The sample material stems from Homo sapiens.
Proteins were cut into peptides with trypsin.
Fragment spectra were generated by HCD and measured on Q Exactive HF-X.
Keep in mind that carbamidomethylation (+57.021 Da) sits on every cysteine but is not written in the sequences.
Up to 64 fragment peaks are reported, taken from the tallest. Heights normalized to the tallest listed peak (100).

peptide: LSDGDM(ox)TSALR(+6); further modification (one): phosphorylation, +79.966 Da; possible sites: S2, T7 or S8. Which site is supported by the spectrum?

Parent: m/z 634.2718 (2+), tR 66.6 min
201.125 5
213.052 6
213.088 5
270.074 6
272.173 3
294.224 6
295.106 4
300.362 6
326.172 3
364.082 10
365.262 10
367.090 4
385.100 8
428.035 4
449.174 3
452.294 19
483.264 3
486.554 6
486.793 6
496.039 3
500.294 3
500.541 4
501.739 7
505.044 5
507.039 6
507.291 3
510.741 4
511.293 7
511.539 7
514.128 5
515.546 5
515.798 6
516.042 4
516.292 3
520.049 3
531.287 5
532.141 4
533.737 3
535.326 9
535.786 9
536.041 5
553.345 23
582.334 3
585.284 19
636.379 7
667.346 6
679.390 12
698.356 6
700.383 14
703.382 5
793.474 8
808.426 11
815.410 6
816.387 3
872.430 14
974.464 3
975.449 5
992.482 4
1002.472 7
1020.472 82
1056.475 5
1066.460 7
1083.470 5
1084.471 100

Modified at S2: LS(ph)DGDM(ox)TSALR(+6). Ion evidence (y(5) at 553.345, y(6) at 700.383 and y(8) at 872.430) fits S2, not T7. On the basis of y(4) at 452.294, y(5) at 553.345 and y(8) at 872.430, the site that fits is S2, not S8.

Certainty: firm, 99%
Ions assigned: 294.224 = y(2); 365.262 = y(3); 452.294 = y(4); 535.326 = y(5)-H2O; 553.345 = y(5); 585.284 = p-H3PO4^2; 636.379 = y(6)-CH4SO; 700.383 = y(6); 808.426 = y(8)-CH4SO; 815.410 = y(7); 872.430 = y(8); 1056.475 = y(10)-H3PO4